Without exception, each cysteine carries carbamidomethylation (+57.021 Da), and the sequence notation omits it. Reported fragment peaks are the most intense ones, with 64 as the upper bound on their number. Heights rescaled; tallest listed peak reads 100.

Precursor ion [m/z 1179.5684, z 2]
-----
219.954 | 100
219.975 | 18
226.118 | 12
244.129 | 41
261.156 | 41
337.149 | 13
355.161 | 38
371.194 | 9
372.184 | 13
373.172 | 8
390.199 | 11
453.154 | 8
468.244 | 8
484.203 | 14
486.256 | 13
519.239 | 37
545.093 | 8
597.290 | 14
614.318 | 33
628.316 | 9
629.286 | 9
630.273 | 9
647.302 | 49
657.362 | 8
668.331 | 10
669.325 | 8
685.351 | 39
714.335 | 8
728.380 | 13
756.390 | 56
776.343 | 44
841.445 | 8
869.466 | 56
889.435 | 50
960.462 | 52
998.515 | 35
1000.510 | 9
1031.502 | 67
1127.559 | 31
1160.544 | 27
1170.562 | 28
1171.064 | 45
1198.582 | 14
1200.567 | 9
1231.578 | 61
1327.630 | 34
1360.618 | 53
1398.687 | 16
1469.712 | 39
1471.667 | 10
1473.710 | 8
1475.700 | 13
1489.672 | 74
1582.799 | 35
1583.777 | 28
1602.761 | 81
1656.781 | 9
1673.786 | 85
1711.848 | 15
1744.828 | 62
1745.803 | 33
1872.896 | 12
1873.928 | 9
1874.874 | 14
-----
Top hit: KDELQAALEEAEAALEQEENK
Confidence: 0.99
Other candidates: none
Matched intensity: 82%; Backbone bonds with an ion: 18 of 20; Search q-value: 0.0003; Observed mass: 2357.122 Da; Termini: one end was not made by the enzyme
Fragment assignments: 261.156 is y2; 390.199 is y3; 519.239 is y4; 647.302 is y5; 776.343 is y6; 889.435 is y7; 960.462 is y8; 1031.502 is y9; 1160.544 is y10; 1231.578 is y11; 1360.618 is y12; 1489.672 is y13; 1602.761 is y14; 1673.786 is y15; 1744.828 is y16; 1872.896 is y17; 244.129 is b2; 373.172 is b3; 486.256 is b4; 614.318 is b5; 685.351 is b6; 756.390 is b7; 869.466 is b8; 998.515 is b9; 1127.559 is b10; 1198.582 is b11; 1327.630 is b12; 1398.687 is b13; 1469.712 is b14; 1582.799 is b15; 1711.848 is b16; 372.184 is y3-H2O; 629.286 is y5-H2O; 630.273 is y5-NH3; 1471.667 is y13-H2O; 1656.781 is y15-NH3; 226.118 is b2-H2O; 355.161 is b3-H2O; 468.244 is b4-H2O; 597.290 is b5-NH3; 668.331 is b6-NH3; 657.362 is a6; 1170.562 is p-H2O++; 1171.064 is p-NH3++; 371.194 is internal ELQ

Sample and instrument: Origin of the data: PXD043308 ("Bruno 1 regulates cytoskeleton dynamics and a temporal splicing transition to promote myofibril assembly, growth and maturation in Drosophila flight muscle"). The sample is from Drosophila melanogaster. The protease used was trypsin. Instrument = Q Exactive HF; fragmentation = HCD.